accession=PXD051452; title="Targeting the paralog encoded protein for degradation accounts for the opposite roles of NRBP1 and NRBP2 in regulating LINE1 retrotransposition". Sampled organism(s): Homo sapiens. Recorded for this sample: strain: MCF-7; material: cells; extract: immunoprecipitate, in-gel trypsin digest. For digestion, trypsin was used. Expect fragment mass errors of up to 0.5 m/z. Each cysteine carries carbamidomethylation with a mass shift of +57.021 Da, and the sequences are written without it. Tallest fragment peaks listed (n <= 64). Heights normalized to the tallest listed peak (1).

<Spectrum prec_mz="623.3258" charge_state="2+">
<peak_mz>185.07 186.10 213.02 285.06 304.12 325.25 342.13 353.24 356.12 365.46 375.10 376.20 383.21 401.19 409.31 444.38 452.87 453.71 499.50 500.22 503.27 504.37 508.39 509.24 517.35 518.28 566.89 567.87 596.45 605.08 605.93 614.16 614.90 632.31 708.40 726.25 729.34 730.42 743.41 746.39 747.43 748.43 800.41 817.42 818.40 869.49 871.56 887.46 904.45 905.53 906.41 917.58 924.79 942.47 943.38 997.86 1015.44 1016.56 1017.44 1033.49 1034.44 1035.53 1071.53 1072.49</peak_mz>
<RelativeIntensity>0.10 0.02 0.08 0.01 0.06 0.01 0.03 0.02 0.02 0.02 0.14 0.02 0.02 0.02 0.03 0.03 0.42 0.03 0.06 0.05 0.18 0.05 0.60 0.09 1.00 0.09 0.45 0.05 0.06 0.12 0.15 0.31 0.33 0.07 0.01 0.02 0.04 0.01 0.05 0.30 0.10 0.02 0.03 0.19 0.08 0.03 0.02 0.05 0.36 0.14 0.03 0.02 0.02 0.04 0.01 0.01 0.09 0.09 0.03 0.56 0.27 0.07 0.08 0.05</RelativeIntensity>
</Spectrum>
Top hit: LVESANEKAER
Certainty: 99%
Could also be: none close
PTMs: none | Chemical formula: C51H88N16O20 | Calculated mass: 1244.6361 Da | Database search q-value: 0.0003 | Protein match: Histone-lysine N-methyltransferase 2D (KMT2D, O14686) | Location: 3072-3082 | Species: Homo sapiens
Peaks accounted for: {"304.12": "y2+", "375.10": "y3+", "503.27": "y4+", "632.31": "y5+", "746.39": "y6+", "817.42": "y7+", "409.31": "y7++", "904.45": "y8+", "452.87": "y8++", "1033.49": "y9+", "517.35": "y9++", "566.89": "y10++", "213.02": "b2+", "342.13": "b3+", "500.22": "b5+", "743.41": "b7+", "871.56": "b8+", "942.47": "b9+", "1071.53": "b10+", "729.34": "y6-NH3+", "800.41": "y7-NH3+", "887.46": "y8-NH3+", "1015.44": "y9-H2O+", "1016.56": "y9-NH3+", "508.39": "y9-H2O++", "596.45": "b6-H2O+", "185.07": "a2+", "376.20": "y3+ M+1", "504.37": "y4+ M+1", "730.42": "y6-NH3+ M+1", "747.43": "y6+ M+1", "818.40": "y7+ M+1", "905.53": "y8+ M+1", "943.38": "b9+ M+1", "1017.44": "y9-NH3+ M+1", "1034.44": "y9+ M+1", "1072.49": "b10+ M+1"}